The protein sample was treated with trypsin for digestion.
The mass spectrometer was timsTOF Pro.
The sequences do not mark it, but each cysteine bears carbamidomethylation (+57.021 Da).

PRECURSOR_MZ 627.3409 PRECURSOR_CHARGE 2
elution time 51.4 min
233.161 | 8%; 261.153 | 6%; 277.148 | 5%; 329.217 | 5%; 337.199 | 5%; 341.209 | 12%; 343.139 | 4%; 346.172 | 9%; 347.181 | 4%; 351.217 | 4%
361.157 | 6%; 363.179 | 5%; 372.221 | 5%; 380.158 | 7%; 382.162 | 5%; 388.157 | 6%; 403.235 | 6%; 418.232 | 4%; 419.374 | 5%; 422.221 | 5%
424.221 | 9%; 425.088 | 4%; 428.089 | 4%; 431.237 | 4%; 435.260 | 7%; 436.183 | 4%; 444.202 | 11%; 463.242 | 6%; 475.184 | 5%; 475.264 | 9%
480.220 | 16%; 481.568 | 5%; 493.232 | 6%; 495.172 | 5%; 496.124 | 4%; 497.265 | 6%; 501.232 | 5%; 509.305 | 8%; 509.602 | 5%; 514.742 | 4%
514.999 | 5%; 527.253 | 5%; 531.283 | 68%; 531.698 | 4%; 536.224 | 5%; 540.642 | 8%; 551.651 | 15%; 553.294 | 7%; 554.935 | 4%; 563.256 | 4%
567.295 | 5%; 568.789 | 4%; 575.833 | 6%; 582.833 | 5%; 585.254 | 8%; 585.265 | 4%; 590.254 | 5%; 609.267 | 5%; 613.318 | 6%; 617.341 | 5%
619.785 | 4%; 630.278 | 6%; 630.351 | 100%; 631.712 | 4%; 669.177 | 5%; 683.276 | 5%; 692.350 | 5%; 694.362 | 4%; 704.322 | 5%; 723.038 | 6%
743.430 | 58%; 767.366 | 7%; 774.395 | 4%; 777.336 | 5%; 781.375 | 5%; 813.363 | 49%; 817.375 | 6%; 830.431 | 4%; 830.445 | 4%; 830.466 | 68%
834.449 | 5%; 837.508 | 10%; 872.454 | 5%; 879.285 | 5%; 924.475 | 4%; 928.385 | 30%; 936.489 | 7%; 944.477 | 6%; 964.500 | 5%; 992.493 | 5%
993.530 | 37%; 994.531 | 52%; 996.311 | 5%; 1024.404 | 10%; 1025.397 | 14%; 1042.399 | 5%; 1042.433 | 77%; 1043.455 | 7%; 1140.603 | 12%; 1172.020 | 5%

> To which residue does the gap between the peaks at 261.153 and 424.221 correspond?
Gap 163.068: tyrosine (Y), residue mass 163.063.

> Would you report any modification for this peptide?
No reportable modification.

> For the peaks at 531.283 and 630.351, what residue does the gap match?
The spacing of 99.068 matches valine (V), whose residue mass is 99.068.

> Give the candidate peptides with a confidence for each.
LFYSLVGAVER, 99%

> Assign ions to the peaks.
| m/z | ion |
|---|---|
| 233.16 | a2 |
| 261.15 | b2 |
| 372.22 | y7^2+ |
| 424.22 | b3 |
| 493.23 | b4-H2O |
| 497.27 | y9^2+ |
| 531.28 | y5 |
| 613.32 | y6-NH3 |
| 630.35 | y6 |
| 743.43 | y7 |
| 830.47 | y8 |
| 993.53 | y9 |
| 1140.60 | y10 |

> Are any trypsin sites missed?
It has none.